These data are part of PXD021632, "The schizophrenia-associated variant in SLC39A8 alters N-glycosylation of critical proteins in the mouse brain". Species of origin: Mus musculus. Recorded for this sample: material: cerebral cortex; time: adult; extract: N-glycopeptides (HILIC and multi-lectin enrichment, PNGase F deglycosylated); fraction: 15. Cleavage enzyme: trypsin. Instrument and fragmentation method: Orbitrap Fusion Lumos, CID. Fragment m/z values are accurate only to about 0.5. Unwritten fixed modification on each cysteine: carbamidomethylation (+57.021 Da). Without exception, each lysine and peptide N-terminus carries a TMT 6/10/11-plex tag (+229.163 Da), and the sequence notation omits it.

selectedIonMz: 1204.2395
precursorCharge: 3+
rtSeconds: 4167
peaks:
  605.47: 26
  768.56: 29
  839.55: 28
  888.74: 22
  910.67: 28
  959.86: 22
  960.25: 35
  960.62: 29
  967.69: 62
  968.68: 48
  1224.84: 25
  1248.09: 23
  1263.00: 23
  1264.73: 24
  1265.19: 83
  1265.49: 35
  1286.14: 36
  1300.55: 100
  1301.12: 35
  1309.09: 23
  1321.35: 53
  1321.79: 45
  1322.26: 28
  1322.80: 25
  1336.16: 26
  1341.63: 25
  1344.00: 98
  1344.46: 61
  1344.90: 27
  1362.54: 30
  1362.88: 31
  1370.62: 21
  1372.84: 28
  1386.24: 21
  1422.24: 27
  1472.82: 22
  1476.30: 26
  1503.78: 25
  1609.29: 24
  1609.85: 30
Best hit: N[Deamidated]NPEYSSFFGVMGASSAMVFSAMGAAYGTAK with an M+1 precursor - 30%; else NN[Deamidated]PEYSSFFGVMGASSAMVFSAMGAAYGTAK with an M+1 precursor - 25%
Neutral mass: 3609.697 Da (M+1 peak)
Peaks accounted for (first sequence):
605.47: y4
768.56: y5
839.55: y6
910.67: y7
967.69: y8
1472.82: b11
1386.24: b25(2+)
1372.84: y26-H2O(2+)
1341.63: b24-H2O(2+)
968.68: y8 isotope